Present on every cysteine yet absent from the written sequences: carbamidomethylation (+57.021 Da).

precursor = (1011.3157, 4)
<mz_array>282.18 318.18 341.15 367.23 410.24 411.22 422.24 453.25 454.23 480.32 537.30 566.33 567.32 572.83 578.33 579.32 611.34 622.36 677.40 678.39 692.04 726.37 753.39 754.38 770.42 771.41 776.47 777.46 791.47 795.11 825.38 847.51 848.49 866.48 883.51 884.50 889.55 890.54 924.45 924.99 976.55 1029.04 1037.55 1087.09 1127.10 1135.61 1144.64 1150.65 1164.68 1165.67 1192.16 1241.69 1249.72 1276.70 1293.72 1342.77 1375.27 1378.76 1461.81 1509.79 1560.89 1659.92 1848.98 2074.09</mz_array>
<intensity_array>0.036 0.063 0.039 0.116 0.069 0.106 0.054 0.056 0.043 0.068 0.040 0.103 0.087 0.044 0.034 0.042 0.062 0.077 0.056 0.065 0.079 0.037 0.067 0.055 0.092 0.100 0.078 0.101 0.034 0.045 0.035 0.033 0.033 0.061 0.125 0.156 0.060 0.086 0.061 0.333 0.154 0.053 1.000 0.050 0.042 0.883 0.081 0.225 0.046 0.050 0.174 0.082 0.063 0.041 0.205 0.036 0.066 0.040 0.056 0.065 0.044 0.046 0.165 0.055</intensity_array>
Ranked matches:
- GFLPQN[+0.9840]ILPLAQPAVVLPVPQPEIMEVPKAKDTVYTK - about even
- GFLPQ[+0.9840]NILPLAQPAVVLPVPQPEIMEVPKAKDTVYTK - about even
- GFLPQNILPLAQ[+0.9840]PAVVLPVPQPEIMEVPKAKDTVYTK - less likely
Species: Homo sapiens
Annotated peaks under the best match: int(PLA) = 282.18; b3 = 318.18; int(PQN[+0.9840]) = 341.15; int(PAVV) = 367.23; int(PLAQ) = 410.24; y3 = 411.22; int(PVPQ) = 422.24; int(LPQN[+0.9840]) = 454.23; int(PAVVL) = 480.32; y10-NH3++ = 567.32; y5 = 611.34; y18+++ = 692.04; y6 = 726.37; b7-H2O = 753.39; b7-NH3 = 754.38; b7 = 771.41; y21+++ = 795.11; b8-H2O = 866.48; b8 = 884.50; y16++ = 924.99; y18-NH3++ = 1029.04; y18++ = 1037.55; y19++ = 1087.09; y20-NH3++ = 1127.10; y20++ = 1135.61; b32+++ = 1144.64; y10 = 1150.65; b11 = 1165.67; y21++ = 1192.16; y22++ = 1241.69; y11 = 1249.72; b12-NH3 = 1276.70; b12 = 1293.72; y25++ = 1375.27; y12 = 1378.76; b14 = 1461.81; y13 = 1509.79; b15 = 1560.89; y16 = 1848.98; y18 = 2074.09

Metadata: The sample is from Homo sapiens. The sample: material: breast milk. Fragmentation: HCD.